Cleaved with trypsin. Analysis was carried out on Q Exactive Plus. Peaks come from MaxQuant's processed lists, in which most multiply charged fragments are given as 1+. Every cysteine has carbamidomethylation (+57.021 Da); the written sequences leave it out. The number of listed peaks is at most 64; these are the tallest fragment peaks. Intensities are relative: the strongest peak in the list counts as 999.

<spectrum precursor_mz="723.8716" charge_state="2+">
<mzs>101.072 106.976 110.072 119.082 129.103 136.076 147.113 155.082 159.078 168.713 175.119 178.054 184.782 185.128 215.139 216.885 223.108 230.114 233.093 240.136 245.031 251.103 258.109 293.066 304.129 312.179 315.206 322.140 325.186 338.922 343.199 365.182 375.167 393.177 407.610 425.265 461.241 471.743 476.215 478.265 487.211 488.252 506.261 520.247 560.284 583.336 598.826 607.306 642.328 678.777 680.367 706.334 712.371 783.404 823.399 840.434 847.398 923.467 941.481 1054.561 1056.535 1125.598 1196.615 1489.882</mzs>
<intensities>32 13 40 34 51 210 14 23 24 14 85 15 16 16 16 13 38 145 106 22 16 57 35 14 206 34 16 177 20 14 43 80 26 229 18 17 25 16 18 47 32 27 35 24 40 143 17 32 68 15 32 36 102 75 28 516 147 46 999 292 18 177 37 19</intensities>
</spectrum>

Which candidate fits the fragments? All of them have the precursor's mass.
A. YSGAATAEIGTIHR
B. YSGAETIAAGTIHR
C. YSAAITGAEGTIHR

C

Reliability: 0.99
Assignments: 110.072 [immonium H], 136.076 [immonium Y], 159.078 [internal SA], 175.119 [y1], 185.128 [internal AI], 215.139 [internal IT], 223.108 [a2], 230.114 [internal SAA], 233.093 [b2-H2O], 251.103 [b2], 258.109 [internal GAE], 304.129 [b3-H2O], 312.179 [y2], 322.140 [b3], 343.199 [internal SAAI], 365.182 [a4], 375.167 [b4-H2O], 393.177 [b4], 425.265 [y3], 478.265 [a5], 488.252 [b5-H2O], 506.261 [b5], 583.336 [y5], 598.826 [y12^2+], 607.306 [b6], 642.328 [y13^2+], 712.371 [y6], 783.404 [y7], 823.399 [y8-NH3], 840.434 [y8], 923.467 [y9-H2O], 941.481 [y9], 1054.561 [y10], 1125.598 [y11], 1196.615 [y12]